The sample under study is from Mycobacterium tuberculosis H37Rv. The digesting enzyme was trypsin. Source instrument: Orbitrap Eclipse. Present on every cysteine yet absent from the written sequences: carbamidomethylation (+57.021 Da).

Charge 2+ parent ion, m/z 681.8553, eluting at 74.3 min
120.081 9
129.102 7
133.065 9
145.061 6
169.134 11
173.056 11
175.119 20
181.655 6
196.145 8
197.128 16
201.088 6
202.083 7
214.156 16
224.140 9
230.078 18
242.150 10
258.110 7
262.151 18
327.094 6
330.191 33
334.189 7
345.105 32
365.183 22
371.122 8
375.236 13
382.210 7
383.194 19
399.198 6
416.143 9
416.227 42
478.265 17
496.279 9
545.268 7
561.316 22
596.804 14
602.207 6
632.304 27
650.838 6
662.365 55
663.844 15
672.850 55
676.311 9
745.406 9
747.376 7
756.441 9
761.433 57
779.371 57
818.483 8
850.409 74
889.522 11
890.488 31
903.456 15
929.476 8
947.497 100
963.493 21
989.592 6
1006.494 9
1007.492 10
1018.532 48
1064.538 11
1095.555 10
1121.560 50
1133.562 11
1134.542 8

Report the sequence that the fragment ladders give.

The precursor m/z of 681.8553 at charge 2+ translates to a neutral mass of 1361.696 Da.

Series: y; read from: C-terminus; start: water plus a proton (19.018):
y1 175.119: +156.101 = R
y2 262.151: +87.032 = S
y4 416.227: +154.076 = perhaps G + P (order unknown)
y5 545.268: +129.041 = E
y6 632.304: +87.036 = S
y7 779.371: +147.067 = F
y8 850.409: +71.038 = A
y9 963.493: +113.084 = L/I
y10 1064.538: +101.045 = T
y11 1121.560: +57.022 = G
From the last y ion up to MH+: 241.14 = perhaps L/I + Q (order unknown)

What the steps support is {241.14}GTLAFSE{154.076}SR; they leave the rest open. L is written for L/I.

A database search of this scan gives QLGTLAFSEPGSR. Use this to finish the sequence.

241.14 Da is QL, whose residues add up to 241.143.
154.076 Da is PG, whose residues add up to 154.074.
Calculated mass 1361.694 Da; observed 1361.696 Da.

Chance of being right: 0.99
Peak identities:
120.081	imm F
145.061	GS internal
175.119	y(1)
214.156	a(2)
224.140	b(2)-H2O
242.150	b(2)
262.151	y(2)
382.210	b(4)-H2O
383.194	b(4)-NH3
399.198	y(4)-NH3
416.227	y(4)
496.279	b(5)-NH3
545.268	y(5)
632.304	y(6)
672.850	prec-H2O 2+
779.371	y(7)
850.409	y(8)
929.476	b(9)-H2O
963.493	y(9)
1064.538	y(10)
1121.560	y(11)
Looks chimeric with: DGGDAGEVTWLSR [z=2] - b(2) 173.056, b(3) 230.078, b(4) 345.105, y(3) 375.236, b(5) 416.143, y(4) 561.316, b(7) 602.207, y(5) 662.365, y(6) 761.433, y(8) 947.497, y(9) 1018.532, y(10) 1133.562